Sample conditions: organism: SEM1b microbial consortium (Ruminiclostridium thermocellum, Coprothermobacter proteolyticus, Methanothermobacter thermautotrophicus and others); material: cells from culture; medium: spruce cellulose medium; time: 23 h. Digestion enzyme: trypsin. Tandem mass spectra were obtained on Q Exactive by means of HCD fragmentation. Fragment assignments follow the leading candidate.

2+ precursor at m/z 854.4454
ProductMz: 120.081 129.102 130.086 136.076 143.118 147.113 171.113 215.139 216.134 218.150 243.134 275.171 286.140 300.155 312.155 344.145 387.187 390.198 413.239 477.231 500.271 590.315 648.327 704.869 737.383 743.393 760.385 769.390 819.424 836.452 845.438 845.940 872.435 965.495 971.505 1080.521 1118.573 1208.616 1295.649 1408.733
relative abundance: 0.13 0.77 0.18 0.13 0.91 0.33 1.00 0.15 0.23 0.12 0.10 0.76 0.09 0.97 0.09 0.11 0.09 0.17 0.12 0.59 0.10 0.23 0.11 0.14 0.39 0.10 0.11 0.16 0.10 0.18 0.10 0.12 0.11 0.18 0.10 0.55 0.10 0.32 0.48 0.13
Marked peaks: y1 +K (147.113), y2 +A (218.150), y3 +G (275.171), y4 +D (390.198), y5 +S (477.231), y6 +I (590.315), y7 +F (737.383), y8 +V (836.452), y9 +E (965.495), y10 +D (1080.521), y11 +K (1208.616), y12 +S (1295.649), y12 2+ (648.327), y13 +L (1408.733), y13 2+ (704.869), y14 2+ +E (769.390), b2 +GI (171.113), b3 +E (300.155), b4 +L (413.239), b5 +S (500.271), b7 +KD (743.393), b8 +E (872.435), b9 +V (971.505), b10 +F (1118.573), y1-H2O (129.102), y1-NH3 (130.086), y8-NH3 (819.424), y14-H2O 2+ (760.385), a2 (143.118), parent-H2O 2+ (845.438), int. IE-CO (215.139), int. SK (216.134), int. IE (243.134), int. DEV (344.145), immonium F (120.081), parent-H2O 2+ M+1 (845.940)
Peptide: GIELSKDEVFISDGAK, probability 99%
Modified residues: none
Explained intensity: 96%
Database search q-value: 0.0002
Protein: LL-diaminopimelate aminotransferase (dapL1, L7VMI1)
Taxon: Thermoclostridium stercorarium
Neutral mass: 1706.876 Da
Order not fixed by the main ion series: G1-I2